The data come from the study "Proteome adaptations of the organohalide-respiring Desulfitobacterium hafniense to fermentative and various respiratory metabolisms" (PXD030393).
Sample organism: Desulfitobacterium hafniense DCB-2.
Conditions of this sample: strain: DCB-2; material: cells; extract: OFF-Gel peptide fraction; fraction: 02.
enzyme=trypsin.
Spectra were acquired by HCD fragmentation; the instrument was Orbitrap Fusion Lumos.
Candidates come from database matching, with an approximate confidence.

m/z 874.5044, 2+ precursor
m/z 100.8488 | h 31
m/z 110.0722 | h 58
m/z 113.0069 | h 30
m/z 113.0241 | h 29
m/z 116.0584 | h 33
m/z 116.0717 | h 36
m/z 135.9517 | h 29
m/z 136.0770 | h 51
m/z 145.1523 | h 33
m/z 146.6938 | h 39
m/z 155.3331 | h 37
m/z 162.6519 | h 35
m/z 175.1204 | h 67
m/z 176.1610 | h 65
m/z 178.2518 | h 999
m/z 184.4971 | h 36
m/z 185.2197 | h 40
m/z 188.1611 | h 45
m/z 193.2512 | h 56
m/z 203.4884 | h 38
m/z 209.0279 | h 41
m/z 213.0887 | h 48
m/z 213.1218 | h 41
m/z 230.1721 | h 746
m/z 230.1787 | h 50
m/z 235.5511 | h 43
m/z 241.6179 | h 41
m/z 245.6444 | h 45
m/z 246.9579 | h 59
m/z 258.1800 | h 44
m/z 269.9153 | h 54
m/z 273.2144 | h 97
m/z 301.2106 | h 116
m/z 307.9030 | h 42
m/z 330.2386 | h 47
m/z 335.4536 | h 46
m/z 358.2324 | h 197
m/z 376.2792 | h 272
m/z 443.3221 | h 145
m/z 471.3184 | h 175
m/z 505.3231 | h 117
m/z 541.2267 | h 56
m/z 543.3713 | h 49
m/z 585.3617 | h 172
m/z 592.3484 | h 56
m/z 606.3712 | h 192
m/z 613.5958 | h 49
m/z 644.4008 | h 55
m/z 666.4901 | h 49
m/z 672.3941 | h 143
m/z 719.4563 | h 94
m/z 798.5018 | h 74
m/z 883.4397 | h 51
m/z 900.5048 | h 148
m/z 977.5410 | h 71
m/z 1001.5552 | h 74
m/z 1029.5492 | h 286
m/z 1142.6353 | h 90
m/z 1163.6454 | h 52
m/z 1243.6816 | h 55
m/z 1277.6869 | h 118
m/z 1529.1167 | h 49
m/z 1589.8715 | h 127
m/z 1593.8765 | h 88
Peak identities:
376.2792 y1
505.3231 y2
606.3712 y3
719.4563 y4
977.5410 y6
1163.6454 y8
1277.6869 y9
301.2106 b1
358.2324 b2
471.3184 b3
585.3617 b4
672.3941 b5
900.5048 b7
1029.5492 b8
1142.6353 b9
1243.6816 b10
273.2144 a1
330.2386 a2
443.3221 a3
644.4008 a5
1001.5552 a8
230.1721 cleaved tag
Peptide candidates:
1. (tmt)-AGINSVEELTQ(deam)K(tmt) 99%
PTMs: a TMT 6/10/11-plex tag on the N-terminus, deamidation on Q11 and a TMT 6/10/11-plex tag on K12
Mass error: +9.9 ppm
Source protein: DNA-directed RNA polymerase subunit alpha (rpoA, B8G1Z4)
Position in protein: 269-280
Species: Desulfitobacterium hafniense
Order not shown by the fragments: none